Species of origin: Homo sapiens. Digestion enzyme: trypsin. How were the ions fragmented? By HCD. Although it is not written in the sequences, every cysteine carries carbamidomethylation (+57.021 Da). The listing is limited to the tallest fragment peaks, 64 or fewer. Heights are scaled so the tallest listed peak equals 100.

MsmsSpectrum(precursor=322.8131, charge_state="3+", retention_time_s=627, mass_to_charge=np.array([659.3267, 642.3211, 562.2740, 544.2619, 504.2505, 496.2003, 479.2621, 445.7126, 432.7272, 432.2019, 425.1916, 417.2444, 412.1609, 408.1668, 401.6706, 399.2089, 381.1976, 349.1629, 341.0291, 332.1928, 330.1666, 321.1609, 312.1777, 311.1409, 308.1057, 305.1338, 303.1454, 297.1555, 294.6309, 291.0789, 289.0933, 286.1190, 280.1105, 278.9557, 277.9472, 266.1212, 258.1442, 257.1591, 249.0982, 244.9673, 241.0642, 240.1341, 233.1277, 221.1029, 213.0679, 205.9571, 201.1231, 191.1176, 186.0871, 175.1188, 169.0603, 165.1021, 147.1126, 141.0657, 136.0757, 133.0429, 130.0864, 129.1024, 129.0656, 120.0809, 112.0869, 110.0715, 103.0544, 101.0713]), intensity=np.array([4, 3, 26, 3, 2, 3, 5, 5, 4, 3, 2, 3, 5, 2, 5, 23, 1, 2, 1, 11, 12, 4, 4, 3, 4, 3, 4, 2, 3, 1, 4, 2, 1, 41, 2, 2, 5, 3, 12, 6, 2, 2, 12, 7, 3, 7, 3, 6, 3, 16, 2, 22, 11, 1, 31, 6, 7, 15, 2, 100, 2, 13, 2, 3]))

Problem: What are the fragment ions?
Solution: 175.12 (y1) | 312.18 (y2) | 399.21 (y3) | 562.27 (y4) | 659.33 (y5) | 330.17 (y5++) | 308.11 (b2) | 381.20 (y3-H2O) | 544.26 (y4-H2O) | 321.16 (y5-H2O++) | 401.67 (y6-NH3++) | 280.11 (a2) | 110.07 (imm(H)) | 112.09 (imm(R-NH3)) | 120.08 (imm(F)) | 133.04 (imm(C(cam))) | 136.08 (imm(Y))

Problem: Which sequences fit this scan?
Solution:
1. FCPYSHR	0.99

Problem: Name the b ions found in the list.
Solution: b2.

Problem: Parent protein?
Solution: Glutathione S-transferase omega-2 (GSTO2, Q9H4Y5), residues 31 to 37.

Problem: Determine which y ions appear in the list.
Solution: y1, y2, y3, y4 and y5.

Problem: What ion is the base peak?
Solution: The m/z 120.0809 peak is imm(F), meaning the immonium ion of phenylalanine.